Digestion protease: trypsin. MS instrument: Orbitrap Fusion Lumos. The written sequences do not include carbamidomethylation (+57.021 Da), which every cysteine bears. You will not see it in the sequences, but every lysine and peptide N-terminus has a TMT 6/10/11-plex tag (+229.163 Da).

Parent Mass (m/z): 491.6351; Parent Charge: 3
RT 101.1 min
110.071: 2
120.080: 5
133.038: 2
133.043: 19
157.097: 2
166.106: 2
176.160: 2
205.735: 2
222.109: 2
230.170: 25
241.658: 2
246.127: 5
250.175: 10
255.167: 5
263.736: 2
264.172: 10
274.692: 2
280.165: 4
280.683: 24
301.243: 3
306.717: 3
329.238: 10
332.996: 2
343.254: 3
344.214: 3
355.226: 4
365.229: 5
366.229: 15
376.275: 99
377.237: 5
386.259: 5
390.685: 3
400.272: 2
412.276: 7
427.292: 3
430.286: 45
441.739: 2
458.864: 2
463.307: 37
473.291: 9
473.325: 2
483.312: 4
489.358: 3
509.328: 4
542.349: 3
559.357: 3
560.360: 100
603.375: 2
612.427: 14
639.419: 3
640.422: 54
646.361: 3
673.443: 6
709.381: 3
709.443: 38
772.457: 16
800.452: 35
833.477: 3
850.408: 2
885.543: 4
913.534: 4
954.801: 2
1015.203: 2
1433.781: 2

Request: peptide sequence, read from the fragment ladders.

The precursor at m/z 491.6351 with charge 3+ has a neutral mass of 1471.883 Da.

We read the y series from the C-terminus, starting from water plus a proton (19.018):
y1 376.275: +357.257 = K(+229.16)
y2 463.307: +87.032 = S
y3 560.360: +97.053 = P
y4 673.443: +113.083 = L/I
y5 833.477: +160.034 = C(+57.02)
Interval from the last y ion to the full peptide (MH+): 639.41 = a gap of unknown composition

b series (read from the N-terminus; start 1.007, a proton):
b1 329.238: +328.231 = V with the terminal +229.16
b2 430.286: +101.048 = T
b4 640.422: +210.136 = a gap that fits L/I + P (order open)
b5 800.452: +160.030 = C(+57.02)
b6 913.534: +113.082 = L/I
The last b ion falls 541.35 short of MH+ minus water, which corresponds to a gap of unknown composition

Together the steps give VT[210.136]CLPSK, with each open stretch written as its mass. L stands for leucine or isoleucine, which have the same mass.

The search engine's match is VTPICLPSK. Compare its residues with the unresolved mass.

- PI: calculated 210.137, observed 210.136
Its calculated mass is 1471.884 Da, and the precursor gives 1471.883.

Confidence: firm, 99%
Annotation: [(133.04, "imm(C(cam))"), (230.17, "whole tag"), (280.68, "y3^2"), (301.24, "a1"), (329.24, "b1"), (376.28, "y1"), (412.28, "b2-H2O"), (430.29, "b2"), (463.31, "y2"), (509.33, "b3-H2O"), (542.35, "y3-H2O"), (560.36, "y3"), (612.43, "a4"), (640.42, "b4"), (673.44, "y4"), (772.46, "a5"), (800.45, "b5"), (833.48, "y5"), (885.54, "a6"), (913.53, "b6")]